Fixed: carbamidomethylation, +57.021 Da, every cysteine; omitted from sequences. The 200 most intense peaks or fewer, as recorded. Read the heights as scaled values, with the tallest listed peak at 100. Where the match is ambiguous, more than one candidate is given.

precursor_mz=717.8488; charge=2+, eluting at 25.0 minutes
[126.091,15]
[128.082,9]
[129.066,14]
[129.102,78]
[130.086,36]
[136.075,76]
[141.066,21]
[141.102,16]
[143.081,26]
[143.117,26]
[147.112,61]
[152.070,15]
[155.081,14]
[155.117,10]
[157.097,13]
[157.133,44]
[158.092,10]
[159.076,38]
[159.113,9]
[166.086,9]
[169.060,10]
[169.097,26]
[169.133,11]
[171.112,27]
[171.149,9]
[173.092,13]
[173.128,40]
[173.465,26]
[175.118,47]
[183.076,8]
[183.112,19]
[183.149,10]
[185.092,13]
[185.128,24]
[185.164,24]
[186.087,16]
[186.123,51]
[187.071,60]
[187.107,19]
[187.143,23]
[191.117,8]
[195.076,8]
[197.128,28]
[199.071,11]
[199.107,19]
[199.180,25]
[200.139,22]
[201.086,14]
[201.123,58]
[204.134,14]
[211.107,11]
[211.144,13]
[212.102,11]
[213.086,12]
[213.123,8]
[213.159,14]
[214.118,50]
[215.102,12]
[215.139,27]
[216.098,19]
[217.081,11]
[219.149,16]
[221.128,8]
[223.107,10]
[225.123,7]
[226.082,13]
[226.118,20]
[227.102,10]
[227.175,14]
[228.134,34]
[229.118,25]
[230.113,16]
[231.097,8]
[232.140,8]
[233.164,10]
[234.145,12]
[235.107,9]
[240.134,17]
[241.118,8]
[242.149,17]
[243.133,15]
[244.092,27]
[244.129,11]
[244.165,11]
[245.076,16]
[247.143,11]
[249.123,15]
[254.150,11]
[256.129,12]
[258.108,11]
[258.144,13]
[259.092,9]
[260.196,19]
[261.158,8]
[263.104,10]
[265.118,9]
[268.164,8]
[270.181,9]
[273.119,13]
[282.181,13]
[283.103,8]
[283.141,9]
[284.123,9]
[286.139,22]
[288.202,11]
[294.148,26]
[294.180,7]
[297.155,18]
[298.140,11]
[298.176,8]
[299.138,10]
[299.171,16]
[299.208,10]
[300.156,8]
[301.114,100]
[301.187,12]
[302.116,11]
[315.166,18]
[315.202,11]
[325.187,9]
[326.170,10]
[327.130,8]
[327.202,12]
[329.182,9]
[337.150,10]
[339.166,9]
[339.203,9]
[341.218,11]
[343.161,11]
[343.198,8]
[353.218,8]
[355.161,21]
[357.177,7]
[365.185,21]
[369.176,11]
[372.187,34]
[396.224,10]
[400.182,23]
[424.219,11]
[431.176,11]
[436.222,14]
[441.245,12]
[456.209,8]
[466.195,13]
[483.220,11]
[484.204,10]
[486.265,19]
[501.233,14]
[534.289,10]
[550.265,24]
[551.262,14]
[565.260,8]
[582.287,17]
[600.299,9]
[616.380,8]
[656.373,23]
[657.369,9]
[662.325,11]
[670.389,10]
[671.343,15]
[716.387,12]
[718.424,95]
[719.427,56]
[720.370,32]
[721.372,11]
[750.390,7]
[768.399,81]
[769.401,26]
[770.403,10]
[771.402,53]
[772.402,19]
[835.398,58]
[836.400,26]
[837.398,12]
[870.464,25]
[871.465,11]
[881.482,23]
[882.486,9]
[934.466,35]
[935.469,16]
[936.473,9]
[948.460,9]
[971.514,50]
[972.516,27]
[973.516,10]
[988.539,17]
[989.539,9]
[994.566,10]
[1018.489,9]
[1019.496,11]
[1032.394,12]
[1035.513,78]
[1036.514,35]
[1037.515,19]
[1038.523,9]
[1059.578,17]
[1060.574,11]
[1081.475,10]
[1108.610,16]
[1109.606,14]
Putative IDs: {"GENVTVDGINAAM[Oxidation]K": "99%"}
Molecular formula: C58H99N17O23S
Explained intensity: 35%
Bond coverage: 11 of 13
Neutral mass: 1433.683 Da
Residues whose order the peaks leave open: G1-E2, G8-I9
Peak assignments:
147.112,y1 +K
294.148,y2 +M[Oxidation]
365.185,y3 +A
436.222,y4 +A
550.265,y5 +N
720.370,y7 +GI
835.398,y8 +D
934.466,y9 +V
1035.513,y10 +T
187.071,b2 +GE
301.114,b3 +N
400.182,b4 +V
501.233,b5 +T
600.299,b6 +V
129.102,y1-H2O
130.086,y1-NH3
301.187,y3-CH4SO
486.265,y5-CH4SO
656.373,y7-CH4SO
771.402,y8-CH4SO
870.464,y9-CH4SO
971.514,y10-CH4SO
1018.489,y10-NH3
169.060,b2-H2O
283.103,b3-H2O
483.220,b5-H2O
484.204,b5-NH3
582.287,b6-H2O
159.076,a2
273.119,a3
372.187,a4
286.139,internal DGI
297.155,internal NVT-H2O
299.171,internal INA
315.166,internal NVT
343.161,internal ENV
302.116,b3 isotope
721.372,y7 isotope
772.402,y8-CH4SO isotope
836.400,y8 isotope
837.398,y8 2nd isotope
871.465,y9-CH4SO isotope
935.469,y9 isotope
936.473,y9 2nd isotope
972.516,y10-CH4SO isotope
973.516,y10-CH4SO 2nd isotope
1019.496,y10-NH3 isotope
1036.514,y10 isotope
1037.515,y10 2nd isotope
1038.523,y10 3rd isotope
Looks chimeric with: AAAINIIPHSTGAAK, 2+, precursor 717.91. Ions: b2 143.081, b3 214.118, b4 327.202, b5 441.245, y6 534.289, y7 671.343, y8 768.399, y9 881.482, y10 994.566, y11 1108.610

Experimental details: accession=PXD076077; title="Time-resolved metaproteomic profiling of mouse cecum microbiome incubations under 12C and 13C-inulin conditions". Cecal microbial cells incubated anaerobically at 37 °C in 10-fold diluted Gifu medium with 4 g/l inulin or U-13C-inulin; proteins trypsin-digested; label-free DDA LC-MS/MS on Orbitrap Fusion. Digestion enzyme: trypsin. The spectra come from Orbitrap Fusion, and fragmentation was by HCD.